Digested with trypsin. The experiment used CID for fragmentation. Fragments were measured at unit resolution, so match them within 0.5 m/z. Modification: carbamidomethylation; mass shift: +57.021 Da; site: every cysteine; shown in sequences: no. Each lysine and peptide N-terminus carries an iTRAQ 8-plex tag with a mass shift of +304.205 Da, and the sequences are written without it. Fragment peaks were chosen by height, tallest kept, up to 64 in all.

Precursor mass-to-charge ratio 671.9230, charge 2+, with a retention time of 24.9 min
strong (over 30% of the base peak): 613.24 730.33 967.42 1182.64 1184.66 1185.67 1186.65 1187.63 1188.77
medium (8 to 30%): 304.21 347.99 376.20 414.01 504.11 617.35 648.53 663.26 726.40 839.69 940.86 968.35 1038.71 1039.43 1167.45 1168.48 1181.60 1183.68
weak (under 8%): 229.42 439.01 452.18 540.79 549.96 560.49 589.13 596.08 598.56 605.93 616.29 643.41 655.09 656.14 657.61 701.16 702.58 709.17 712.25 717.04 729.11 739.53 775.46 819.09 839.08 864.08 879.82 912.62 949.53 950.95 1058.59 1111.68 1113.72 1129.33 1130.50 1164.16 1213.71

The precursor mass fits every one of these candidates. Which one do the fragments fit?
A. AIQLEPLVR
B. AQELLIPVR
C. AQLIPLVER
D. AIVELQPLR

Answer: C
b and y ions with a match: 7 for A, 5 for B, 12 for C and 4 for D.

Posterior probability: 99%
Fragment ions:
304.21: y2
347.99: a1
376.20: b1
504.11: b2
613.24: y5
617.35: b3
712.25: b4-H2O
726.40: y6
730.33: b4
839.69: y7
912.62: a6
949.53: y8-H2O
967.42: y8
968.35: y8 isotope
1039.43: b7
1168.48: b8